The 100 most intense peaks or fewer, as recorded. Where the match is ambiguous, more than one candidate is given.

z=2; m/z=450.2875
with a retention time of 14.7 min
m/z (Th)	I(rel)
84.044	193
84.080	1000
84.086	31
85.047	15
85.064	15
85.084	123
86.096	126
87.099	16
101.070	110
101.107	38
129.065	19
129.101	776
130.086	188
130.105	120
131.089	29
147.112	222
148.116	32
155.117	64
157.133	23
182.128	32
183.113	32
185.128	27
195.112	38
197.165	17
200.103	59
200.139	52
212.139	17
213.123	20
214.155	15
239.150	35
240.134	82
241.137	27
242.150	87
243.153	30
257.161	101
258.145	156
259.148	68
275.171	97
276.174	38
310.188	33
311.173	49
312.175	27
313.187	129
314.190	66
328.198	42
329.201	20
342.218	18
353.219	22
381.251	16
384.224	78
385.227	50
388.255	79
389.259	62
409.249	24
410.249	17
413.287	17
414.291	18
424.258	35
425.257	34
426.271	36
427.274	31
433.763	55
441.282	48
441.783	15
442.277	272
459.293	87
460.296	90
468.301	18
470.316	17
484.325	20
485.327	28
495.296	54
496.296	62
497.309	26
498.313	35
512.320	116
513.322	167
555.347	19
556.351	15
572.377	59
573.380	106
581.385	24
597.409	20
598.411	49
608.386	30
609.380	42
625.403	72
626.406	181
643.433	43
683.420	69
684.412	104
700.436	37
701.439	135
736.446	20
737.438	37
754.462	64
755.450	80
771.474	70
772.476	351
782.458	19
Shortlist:
1. KAQLALQK: 99%
Modifications: none; Explained intensity: 58%; Cleavages seen: 7 of 7; Source protein: Membrane-associated protein VIPP1, chloroplastic (VIPP1, Q03943); Stretches of unproven order: none
What each peak is: 84.044 [immonium Q-NH3]; 84.080 [immonium K-NH3]; 85.047 [immonium Q-NH3 13C]; 86.096 [immonium L/I]; 87.099 [immonium L/I 13C]; 101.070 [immonium Q]; 101.107 [a1]; 129.101 [y1-H2O]; 130.086 [y1-NH3]; 130.105 [y1-H2O 13C]; 131.089 [y1-NH3 13C]; 147.112 [y1]; 148.116 [y1 13C]; 182.128 [b2-H2O]; 183.113 [b2-NH3]; 200.139 [b2]; 212.139 [b4-H2O²⁺]; 257.161 [y2-H2O]; 258.145 [y2-NH3]; 259.148 [y2-NH3 13C]; 275.171 [y2]; 276.174 [y2 13C]; 310.188 [b3-H2O]; 311.173 [b3-NH3]; 313.187 [int(AQL)]; 328.198 [b3]; 329.201 [b3 13C]; 384.224 [int(AQLA)]; 388.255 [y3]; 413.287 [a4]; 424.258 [b4-NH3]; 426.271 [int(QLAL)]; 441.282 [b4]; 459.293 [y4]; 484.325 [a5]; 495.296 [b5-NH3]; 512.320 [b5]; 555.347 [y5-NH3]; 572.377 [y5]; 597.409 [a6]; 625.403 [b6]; 700.436 [y6]; 771.474 [y7]

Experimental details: The sample is from Lathyrus oleraceus. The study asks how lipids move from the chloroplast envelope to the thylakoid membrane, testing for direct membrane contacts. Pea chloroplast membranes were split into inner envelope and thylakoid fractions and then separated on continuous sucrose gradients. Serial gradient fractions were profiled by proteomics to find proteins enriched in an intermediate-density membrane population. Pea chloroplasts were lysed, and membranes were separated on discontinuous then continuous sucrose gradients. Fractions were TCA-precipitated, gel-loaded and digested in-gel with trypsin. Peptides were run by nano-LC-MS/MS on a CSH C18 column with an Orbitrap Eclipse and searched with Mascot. The sample: material: chloroplast membrane fraction; extract: sucrose gradient membrane fraction, in-gel tryptic digest. The digesting enzyme was trypsin. Instrument used: Orbitrap Eclipse.